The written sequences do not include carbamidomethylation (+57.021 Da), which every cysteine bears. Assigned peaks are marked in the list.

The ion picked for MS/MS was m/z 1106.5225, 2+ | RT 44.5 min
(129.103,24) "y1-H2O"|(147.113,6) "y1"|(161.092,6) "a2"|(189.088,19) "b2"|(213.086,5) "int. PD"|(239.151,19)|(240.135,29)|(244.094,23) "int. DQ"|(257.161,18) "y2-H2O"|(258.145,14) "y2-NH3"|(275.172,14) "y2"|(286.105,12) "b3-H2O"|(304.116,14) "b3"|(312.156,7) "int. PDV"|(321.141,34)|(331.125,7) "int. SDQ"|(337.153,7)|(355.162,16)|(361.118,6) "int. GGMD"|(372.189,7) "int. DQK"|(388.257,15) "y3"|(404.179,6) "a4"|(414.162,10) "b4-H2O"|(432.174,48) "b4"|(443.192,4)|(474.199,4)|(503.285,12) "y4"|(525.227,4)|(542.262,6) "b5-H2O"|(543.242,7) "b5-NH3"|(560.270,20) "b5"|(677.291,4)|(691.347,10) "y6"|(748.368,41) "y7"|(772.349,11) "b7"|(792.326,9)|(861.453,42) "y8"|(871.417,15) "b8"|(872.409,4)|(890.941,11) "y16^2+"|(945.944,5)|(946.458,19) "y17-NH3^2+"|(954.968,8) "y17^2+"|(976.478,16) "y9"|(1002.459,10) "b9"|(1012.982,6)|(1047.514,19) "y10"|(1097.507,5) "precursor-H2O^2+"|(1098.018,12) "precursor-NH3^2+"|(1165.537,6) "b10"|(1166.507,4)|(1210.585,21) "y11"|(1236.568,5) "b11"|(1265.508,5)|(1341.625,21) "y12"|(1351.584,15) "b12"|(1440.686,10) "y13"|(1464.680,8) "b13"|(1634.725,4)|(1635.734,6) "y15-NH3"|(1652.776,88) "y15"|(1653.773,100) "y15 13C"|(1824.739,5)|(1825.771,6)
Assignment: TSDQKPDVMYADIGGMDIQK (high, 99%)
Molecular formula: C93H150N24O34S2
Calculated monoisotopic mass: 2211.0188 Da
Precursor error: +5.3 ppm
Bonds covered: 16 of 19
Measured neutral mass: 2211.030 Da
Residues the ladder does not order: T1-S2, P6-D7, G15-M16

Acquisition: Sample: Homo sapiens. Fragmentation | HCD.